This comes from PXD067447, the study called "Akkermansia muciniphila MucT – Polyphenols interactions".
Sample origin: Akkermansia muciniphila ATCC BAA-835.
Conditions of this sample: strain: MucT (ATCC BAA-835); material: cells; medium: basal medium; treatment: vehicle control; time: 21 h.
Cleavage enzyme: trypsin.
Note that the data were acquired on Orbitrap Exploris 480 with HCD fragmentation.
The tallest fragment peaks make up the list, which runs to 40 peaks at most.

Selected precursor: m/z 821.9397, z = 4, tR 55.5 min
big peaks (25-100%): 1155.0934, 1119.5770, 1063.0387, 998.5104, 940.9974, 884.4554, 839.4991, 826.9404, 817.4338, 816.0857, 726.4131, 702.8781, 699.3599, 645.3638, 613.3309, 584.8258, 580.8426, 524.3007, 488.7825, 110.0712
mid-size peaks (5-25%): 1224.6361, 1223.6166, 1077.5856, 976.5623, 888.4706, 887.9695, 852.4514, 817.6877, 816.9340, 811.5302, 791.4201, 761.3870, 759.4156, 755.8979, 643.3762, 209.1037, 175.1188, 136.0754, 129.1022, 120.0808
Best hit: REVIDLIHALEDIDAALGGDGAARLPEAVER
Posterior probability: 99%
Modified residues: none | Elemental formula: C141H234N42O48 | Calculated monoisotopic mass: 3283.7161 Da | Mass error: +4.1 ppm | Intensity explained: 93% | Residues whose order the peaks leave open: R1-D5, G18-D20, G21-E30
Fragment ions: 110.0712 = imm(H); 175.1188 = y1; 209.1037 = internal HA; 488.7825 = b8²⁺; 524.3007 = b9²⁺; 580.8426 = b10²⁺; 584.8258 = y11²⁺; 613.3309 = b5; 645.3638 = b11²⁺; 699.3599 = y14²⁺; 702.8781 = b12²⁺; 726.4131 = b6; 755.8979 = y15²⁺; 759.4156 = b13²⁺; 791.4201 = y16²⁺; 816.0857 = y24³⁺; 816.9340 = b14²⁺; 817.4338 = parent-H2O⁴⁺; 817.6877 = parent-NH3⁴⁺; 826.9404 = y17²⁺; 839.4991 = b7; 852.4514 = b15²⁺; 884.4554 = y18²⁺; 887.9695 = b16²⁺; 888.4706 = b16²⁺ iso1; 940.9974 = y19²⁺; 976.5623 = b8; 998.5104 = y20²⁺; 1063.0387 = y21²⁺; 1119.5770 = y22²⁺; 1155.0934 = y23²⁺; 1223.6166 = y24²⁺